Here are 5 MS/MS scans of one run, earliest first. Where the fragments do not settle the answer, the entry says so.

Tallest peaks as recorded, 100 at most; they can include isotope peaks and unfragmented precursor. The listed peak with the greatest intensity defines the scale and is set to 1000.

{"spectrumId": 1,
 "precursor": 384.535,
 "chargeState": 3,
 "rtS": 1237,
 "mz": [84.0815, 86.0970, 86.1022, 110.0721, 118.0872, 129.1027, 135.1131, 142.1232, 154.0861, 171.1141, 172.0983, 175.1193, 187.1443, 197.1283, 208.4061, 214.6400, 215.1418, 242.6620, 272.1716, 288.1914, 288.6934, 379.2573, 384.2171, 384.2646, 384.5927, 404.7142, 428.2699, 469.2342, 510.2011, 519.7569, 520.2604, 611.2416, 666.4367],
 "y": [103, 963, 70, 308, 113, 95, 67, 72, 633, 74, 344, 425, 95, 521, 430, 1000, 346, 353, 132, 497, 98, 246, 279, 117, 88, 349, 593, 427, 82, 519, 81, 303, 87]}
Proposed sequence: LTEAGHDPRR, probability 90%
Share of listed intensity explained: 57%
From protein: DNA polymerase III subunit gamma/tau (dnaX, A0A9R0P7F1)
Protein's organism: Amycolatopsis mediterranei
Fragment assignments: y1 (175.1193), y3 (428.2699), y3 2+ (214.6400), y7 2+ (404.7142), y8 2+ (469.2342), y9 2+ (519.7569), b2-H2O (197.1283), a2 (187.1443), Imm-L/I (86.0970), Imm-H (110.0721), y3 2+ isotope (215.1418), y9 2+ isotope (520.2604)

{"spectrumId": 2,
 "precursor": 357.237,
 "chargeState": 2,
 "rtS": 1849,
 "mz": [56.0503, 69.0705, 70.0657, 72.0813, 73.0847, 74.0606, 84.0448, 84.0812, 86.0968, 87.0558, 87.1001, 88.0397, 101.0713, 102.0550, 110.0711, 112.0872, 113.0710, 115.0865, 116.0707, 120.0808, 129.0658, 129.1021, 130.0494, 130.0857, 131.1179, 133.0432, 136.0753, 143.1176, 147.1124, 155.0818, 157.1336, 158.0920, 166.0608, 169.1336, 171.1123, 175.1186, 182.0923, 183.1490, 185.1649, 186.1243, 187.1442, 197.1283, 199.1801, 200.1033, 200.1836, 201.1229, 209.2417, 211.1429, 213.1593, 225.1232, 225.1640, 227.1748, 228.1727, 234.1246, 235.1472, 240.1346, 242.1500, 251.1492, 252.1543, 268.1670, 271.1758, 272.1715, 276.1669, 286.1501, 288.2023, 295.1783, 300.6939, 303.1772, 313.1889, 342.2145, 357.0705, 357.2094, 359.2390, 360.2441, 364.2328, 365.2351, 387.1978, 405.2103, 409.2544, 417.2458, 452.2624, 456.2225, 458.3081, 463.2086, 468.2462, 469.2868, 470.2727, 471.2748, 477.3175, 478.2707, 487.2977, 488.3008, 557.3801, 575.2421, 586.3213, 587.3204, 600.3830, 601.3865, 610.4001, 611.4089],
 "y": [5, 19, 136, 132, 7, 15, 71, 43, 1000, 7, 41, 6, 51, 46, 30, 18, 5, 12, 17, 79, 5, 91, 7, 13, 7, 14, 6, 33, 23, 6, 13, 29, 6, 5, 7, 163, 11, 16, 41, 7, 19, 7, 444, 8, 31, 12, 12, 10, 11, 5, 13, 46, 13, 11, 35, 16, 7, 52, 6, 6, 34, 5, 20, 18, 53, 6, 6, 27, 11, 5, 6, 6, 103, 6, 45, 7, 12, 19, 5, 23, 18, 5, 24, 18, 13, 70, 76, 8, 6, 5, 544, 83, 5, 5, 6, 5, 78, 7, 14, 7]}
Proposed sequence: no reliable match

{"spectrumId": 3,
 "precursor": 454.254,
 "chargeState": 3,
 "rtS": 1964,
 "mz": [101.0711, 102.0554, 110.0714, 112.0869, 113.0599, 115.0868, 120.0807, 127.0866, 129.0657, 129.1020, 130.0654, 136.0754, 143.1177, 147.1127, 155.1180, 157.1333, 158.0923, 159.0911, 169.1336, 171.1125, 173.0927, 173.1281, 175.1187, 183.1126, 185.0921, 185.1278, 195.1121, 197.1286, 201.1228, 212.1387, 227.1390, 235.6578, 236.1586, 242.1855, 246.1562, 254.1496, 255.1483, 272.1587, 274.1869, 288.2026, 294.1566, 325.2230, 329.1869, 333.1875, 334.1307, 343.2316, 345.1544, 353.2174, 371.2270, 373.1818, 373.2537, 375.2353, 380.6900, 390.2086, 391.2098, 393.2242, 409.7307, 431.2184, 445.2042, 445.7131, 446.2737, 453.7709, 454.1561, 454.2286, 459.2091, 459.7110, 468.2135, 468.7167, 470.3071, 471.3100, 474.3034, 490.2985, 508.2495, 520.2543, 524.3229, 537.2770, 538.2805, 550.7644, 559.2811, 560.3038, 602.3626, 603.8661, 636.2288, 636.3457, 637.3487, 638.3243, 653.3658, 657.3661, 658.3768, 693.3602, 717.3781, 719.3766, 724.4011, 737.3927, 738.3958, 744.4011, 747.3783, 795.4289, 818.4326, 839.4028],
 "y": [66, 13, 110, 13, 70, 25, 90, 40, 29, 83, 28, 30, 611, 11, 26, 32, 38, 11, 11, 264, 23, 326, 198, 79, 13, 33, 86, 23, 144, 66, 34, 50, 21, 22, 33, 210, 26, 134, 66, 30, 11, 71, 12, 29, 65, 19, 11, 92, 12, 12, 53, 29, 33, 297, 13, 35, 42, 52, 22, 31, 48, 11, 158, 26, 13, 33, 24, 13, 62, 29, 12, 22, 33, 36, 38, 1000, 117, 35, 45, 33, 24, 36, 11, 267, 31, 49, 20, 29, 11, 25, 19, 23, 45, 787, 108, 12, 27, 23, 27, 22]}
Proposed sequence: no reliable match

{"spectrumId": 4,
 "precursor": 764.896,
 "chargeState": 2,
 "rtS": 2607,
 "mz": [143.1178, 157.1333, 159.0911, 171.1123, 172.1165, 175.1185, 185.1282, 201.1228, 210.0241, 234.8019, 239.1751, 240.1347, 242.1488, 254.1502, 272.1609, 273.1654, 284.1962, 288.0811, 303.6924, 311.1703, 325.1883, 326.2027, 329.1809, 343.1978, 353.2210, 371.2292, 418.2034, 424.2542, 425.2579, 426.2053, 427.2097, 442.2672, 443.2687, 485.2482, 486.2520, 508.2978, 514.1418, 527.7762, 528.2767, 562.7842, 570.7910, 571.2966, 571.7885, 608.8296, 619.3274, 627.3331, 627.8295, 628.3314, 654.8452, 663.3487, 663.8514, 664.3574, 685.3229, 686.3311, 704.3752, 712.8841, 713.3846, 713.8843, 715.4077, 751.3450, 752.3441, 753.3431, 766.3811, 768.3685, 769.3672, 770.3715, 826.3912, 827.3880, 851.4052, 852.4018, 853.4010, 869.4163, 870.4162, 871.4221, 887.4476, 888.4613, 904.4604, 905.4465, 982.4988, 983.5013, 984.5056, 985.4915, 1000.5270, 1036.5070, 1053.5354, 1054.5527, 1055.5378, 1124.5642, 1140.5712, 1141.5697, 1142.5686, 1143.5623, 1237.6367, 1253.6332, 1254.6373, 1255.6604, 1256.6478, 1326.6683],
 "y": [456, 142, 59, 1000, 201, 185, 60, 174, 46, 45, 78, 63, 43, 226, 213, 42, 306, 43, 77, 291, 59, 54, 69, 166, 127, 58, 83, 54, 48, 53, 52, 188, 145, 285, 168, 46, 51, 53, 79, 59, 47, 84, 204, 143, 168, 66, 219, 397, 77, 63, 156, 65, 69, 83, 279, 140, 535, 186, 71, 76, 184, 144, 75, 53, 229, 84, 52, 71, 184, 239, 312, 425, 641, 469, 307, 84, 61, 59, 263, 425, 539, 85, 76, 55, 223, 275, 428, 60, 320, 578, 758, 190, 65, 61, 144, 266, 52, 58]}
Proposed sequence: no reliable match

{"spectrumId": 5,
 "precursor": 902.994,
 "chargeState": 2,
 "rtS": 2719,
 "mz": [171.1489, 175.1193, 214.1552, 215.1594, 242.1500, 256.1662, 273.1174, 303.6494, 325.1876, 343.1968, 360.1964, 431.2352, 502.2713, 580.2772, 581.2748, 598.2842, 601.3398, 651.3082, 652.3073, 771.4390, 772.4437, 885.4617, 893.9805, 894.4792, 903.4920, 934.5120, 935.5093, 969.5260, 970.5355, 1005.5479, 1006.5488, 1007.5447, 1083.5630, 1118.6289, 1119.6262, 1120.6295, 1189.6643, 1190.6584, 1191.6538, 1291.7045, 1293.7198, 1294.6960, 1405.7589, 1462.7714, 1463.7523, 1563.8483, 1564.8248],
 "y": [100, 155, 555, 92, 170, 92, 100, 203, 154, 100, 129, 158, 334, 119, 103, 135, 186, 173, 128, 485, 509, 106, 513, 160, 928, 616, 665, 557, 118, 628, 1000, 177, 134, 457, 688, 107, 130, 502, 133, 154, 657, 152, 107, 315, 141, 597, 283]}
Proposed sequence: no reliable match
Some peaks fit a peptide that may have been co-isolated: QITGNTALAYGIVAAGQR (2+), giving y1 (175.1193), b2 (242.1500), b3 (343.1968), y3 (360.1964), y4 (431.2352), y5 (502.2713), y6 (601.3398), y9 (934.5120), y10 (1005.5479), y11 (1118.6289), y12 (1189.6643)

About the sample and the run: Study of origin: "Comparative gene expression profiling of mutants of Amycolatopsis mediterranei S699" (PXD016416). The sample comes from Amycolatopsis mediterranei S699. The peptides come from proteins digested with trypsin. Acquisition was done on Q Exactive.